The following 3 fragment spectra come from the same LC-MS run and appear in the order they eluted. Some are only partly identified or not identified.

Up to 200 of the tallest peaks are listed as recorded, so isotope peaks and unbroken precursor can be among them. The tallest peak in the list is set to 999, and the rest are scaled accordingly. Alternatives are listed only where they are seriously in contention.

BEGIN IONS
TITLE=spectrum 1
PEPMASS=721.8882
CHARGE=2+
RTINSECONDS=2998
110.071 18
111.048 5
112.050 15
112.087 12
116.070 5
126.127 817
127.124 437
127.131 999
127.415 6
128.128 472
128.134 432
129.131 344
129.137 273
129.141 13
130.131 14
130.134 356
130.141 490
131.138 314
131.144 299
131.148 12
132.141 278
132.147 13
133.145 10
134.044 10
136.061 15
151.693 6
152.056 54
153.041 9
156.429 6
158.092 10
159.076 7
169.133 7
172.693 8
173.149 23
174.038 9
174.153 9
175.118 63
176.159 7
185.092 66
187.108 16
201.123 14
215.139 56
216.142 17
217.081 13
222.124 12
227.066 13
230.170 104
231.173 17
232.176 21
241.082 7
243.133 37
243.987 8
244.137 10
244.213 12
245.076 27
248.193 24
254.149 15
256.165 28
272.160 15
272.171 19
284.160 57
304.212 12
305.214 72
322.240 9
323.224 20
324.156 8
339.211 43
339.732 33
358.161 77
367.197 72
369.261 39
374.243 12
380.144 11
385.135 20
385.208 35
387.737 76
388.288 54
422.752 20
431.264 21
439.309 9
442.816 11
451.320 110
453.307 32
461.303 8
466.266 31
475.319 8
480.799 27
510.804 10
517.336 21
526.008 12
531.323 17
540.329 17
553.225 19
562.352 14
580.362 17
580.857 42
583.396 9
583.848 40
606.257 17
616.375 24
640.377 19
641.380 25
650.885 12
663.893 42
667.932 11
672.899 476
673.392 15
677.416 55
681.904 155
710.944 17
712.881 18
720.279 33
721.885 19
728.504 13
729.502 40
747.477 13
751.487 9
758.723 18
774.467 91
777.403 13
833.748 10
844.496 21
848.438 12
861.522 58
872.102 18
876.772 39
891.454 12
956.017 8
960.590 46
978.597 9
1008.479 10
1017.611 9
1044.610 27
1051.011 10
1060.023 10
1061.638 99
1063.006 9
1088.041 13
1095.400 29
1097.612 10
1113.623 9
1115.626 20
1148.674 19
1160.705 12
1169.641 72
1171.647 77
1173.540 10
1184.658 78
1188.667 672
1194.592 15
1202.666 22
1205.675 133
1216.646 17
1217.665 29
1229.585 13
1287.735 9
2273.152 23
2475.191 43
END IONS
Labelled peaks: 112.087 = R-17 immonium, 126.127 = reporter ion, 127.124 = reporter ion, 127.131 = reporter ion, 128.128 = reporter ion, 128.134 = reporter ion, 129.131 = reporter ion, 129.137 = reporter ion, 129.141 = reporter ion, 130.131 = reporter ion, 130.134 = reporter ion, 130.141 = reporter ion, 131.138 = reporter ion, 131.144 = reporter ion, 131.148 = reporter ion, 132.141 = reporter ion, 132.147 = reporter ion, 133.145 = reporter ion, 158.092 = y1-17, 175.118 = y1, 185.092 = b2, 254.149 = AVT-18 internal, 256.165 = a3, 272.160 = AVT internal, 284.160 = b3, 305.214 = whole tag, 367.197 = b4-18, 385.208 = b4, 431.264 = y5-98^2+, 466.266 = b5-18, 480.799 = y6-98^2+, 531.323 = y7-98^2+, 580.857 = y8-98^2+, 616.375 = y9-98^2+, 672.899 = precursor-98^2+, 712.881 = precursor-18^2+, 721.885 = precursor^2+, 747.477 = y4-98, 861.522 = y5-98, 960.590 = y6-98, 1061.638 = y7-98, 1160.705 = y8-98
Suggested sequence: (+42.01)-AAVTVNS(+79.97)AK(+304.21)R [confident]
Modifications: acetylation on the N-terminus, phosphorylation on S7 and a TMTpro tag on K9
Intensity explained: 66%
Backbone bonds with an ion: 4 of 9
Neutral mass: 1441.762 Da

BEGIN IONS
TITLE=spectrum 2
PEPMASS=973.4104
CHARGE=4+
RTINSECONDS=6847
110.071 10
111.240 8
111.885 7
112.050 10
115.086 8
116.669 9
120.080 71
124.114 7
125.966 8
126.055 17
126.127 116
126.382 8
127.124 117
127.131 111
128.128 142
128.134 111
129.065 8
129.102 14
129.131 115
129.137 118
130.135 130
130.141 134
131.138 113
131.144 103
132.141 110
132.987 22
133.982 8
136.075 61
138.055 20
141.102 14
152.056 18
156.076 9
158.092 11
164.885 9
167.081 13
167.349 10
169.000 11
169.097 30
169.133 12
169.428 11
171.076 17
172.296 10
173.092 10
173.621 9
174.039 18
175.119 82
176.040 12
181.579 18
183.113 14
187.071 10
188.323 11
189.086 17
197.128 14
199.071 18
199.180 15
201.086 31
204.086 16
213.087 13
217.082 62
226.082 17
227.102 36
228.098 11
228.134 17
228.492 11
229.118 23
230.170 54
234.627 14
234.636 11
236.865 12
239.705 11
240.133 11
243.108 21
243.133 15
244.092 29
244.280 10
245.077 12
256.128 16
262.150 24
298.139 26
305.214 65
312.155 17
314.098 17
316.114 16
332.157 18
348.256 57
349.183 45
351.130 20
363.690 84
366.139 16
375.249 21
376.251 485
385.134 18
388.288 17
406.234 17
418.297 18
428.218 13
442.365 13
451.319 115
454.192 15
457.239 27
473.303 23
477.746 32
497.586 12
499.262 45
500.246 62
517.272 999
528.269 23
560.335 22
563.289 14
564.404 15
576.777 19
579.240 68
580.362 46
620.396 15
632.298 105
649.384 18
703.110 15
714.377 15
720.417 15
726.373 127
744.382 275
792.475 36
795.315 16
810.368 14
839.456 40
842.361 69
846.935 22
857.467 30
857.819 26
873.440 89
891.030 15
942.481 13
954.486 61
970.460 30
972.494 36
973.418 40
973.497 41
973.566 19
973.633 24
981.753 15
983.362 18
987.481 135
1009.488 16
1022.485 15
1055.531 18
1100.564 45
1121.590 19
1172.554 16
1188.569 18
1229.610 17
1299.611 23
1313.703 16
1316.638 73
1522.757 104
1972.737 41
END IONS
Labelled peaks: none
Suggested sequence: unknown
Neutral mass: 3889.612 Da

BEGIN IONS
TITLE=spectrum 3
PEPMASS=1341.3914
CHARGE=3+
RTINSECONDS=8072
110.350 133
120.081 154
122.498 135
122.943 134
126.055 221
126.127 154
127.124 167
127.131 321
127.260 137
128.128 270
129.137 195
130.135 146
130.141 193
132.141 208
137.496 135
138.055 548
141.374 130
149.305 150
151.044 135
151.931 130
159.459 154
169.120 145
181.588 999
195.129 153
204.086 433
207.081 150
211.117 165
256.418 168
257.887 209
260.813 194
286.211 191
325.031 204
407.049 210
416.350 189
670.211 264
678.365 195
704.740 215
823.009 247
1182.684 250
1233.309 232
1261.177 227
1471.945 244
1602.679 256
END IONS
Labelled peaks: none
Suggested sequence: no peptide assigned
Neutral mass: 4021.152 Da

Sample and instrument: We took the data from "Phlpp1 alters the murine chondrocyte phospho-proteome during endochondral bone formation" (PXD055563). This sample is of Mus musculus origin. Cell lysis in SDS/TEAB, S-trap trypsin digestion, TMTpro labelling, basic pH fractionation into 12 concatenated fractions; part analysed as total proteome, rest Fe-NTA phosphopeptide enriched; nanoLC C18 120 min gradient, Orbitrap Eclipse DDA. Conditions of this sample: material: chondrocytes; extract: phosphopeptide enriched (Fe-NTA); fraction: 03. Cleavage enzyme: trypsin.